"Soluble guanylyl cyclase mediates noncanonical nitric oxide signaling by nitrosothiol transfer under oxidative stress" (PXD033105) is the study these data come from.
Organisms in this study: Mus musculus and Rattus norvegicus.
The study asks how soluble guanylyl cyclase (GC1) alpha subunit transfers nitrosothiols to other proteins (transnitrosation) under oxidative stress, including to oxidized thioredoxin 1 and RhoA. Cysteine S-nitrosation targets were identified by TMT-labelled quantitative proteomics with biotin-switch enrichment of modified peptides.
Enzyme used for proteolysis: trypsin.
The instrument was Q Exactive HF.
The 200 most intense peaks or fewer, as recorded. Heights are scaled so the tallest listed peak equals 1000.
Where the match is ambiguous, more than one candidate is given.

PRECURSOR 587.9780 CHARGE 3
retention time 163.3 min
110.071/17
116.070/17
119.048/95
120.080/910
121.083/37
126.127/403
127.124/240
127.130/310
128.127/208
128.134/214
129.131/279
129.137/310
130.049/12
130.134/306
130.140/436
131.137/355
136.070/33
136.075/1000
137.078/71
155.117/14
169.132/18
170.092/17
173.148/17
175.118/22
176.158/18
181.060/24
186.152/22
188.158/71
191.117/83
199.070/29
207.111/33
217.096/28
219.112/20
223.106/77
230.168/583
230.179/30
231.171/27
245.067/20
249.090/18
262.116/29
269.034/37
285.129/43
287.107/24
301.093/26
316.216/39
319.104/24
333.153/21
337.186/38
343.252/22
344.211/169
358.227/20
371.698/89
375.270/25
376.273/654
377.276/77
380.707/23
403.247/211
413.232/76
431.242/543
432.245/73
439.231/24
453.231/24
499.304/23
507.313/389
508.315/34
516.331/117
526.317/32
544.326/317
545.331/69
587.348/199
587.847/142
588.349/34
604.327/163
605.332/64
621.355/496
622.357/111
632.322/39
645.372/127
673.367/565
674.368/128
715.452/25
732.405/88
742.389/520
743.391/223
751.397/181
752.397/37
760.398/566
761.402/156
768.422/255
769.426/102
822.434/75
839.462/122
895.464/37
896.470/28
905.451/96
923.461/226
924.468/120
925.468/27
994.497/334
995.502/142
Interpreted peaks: 136.075 immonium Y | 120.080 immonium F | 376.273 y1 | 230.168 cleaved tag | 760.398 b5 | 673.367 b4 | 431.242 b2 | 742.389 b5-H2O | 621.355 y3 | 130.140 tag reporter | 126.127 tag reporter | 507.313 y2 | 131.137 tag reporter | 994.497 b7 | 544.326 b3 | 127.130 tag reporter | 129.137 tag reporter | 130.134 tag reporter | 129.131 tag reporter | 768.422 y4 | 127.124 tag reporter | 923.461 b6 | 743.391 b5-H2O isotope | 128.134 tag reporter | 403.247 a2 | 128.127 tag reporter | 751.397 y4-NH3 | 344.211 b1 | 604.327 y3-NH3 | 761.402 b5 isotope | 995.502 b7 isotope | 674.368 b4 isotope | 645.372 a4 | 839.462 y5 | 924.468 b6 isotope | 516.331 a3 | 622.357 y3 isotope | 769.426 y4 isotope | 905.451 b6-H2O | 732.405 a5 | 191.117 internal AF-CO | 377.276 y1 isotope | 413.232 b2-H2O | 822.434 y5-NH3 | 432.245 b2 isotope | 137.078 immonium Y isotope | 545.331 b3 isotope | 605.332 y3-NH3 isotope | 316.216 a1 | 121.083 immonium F isotope | 895.464 a6 | 752.397 y4-NH3 isotope | 508.315 y2 isotope | 526.317 b3-H2O | 262.116 internal FN | 896.470 a6 isotope | 925.468 b6 2nd isotope | 231.171 cleaved tag isotope | 333.153 internal AFN | 219.112 internal AF
Best candidate: [+229.1629]-NSLESYAFNMK[+229.1629] [99%]
Modified residues: a TMT 6/10/11-plex tag on the N-terminus and a TMT 6/10/11-plex tag on K11
Chemical formula: C73[13C]8H126N16[15N]2O23S
Calculated mass: 1760.9173 Da
Intensity explained: 90%
Backbone bonds with an ion: 10 of 10
Observed mass: 1760.912 Da
Order taken from the database: none